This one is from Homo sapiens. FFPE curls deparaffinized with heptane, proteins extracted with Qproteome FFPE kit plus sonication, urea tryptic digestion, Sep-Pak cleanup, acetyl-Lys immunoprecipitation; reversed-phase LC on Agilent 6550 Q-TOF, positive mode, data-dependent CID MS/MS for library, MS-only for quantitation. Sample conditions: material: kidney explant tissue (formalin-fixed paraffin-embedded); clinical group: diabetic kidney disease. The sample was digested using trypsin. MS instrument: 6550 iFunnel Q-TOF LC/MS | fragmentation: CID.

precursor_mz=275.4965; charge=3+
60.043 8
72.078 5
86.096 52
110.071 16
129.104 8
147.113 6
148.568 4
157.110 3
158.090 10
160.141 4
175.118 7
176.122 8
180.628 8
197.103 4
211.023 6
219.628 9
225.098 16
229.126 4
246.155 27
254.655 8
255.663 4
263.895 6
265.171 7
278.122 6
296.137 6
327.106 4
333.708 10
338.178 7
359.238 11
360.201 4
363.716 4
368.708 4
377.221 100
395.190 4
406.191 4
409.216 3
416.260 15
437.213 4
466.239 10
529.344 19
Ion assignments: 175.118 (y1+), 246.155 (y2+), 359.238 (y3+), 416.260 (y4+), 529.344 (y5+), 265.171 (y5++), 333.708 (y6++), 377.221 (y7++), 296.137 (b3+), 409.216 (b4+), 466.239 (b5+), 158.090 (y1-NH3+), 229.126 (y2-NH3+), 368.708 (y7-NH3++), 278.122 (b3-H2O+), 197.103 (internal SH-CO), 225.098 (internal SH), 338.178 (internal SHL), 60.043 (imm(S)), 86.096 (imm(L/I)), 110.071 (imm(H))
Putative peptide: ASHLGLAR
Est. probability: 0.99
Formula: C35H61N13O10 | Calculated monoisotopic mass: 823.4664 Da | Intensity explained: 77% | Backbone bonds with an ion: 7 of 7 | Species: Homo sapiens | Residues the ladder does not order: none